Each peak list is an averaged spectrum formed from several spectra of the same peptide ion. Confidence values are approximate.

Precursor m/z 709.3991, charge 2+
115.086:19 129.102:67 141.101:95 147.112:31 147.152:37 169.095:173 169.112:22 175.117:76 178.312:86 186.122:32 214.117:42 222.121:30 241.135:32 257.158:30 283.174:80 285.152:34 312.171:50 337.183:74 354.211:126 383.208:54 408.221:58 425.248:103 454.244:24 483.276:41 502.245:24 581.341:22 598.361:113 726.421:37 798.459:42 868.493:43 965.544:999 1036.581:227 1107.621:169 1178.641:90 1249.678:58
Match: APAAAAPAAQPALAAR
Certainty: almost certain
Competing matches: none in contention
Modifications: none; Chemical formula: C62H104N20O18; Explained intensity: 69%; Protein match: Dihydrolipoyllysine-residue succinyltransferase component of 2-oxoglutarate dehydrogenase complex (sucB, P0AFG6); Protein positions: 159-174; Residues whose order the peaks leave open: A1-P2, P11-A15
What each peak is: a2 (141.101), b2 (169.095), y1 (175.117), internal AAA (214.117), b3-H2O (222.121), internal AAAA (285.152), y10++ (483.276), y6-NH3 (581.341), y6 (598.361), y7 (726.421), y9 (868.493), y10 (965.544), y11 (1036.581), y12 (1107.621), y13 (1178.641), y14 (1249.678)

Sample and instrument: The biological source of the sample is Escherichia coli. Fragmentation was done with HCD.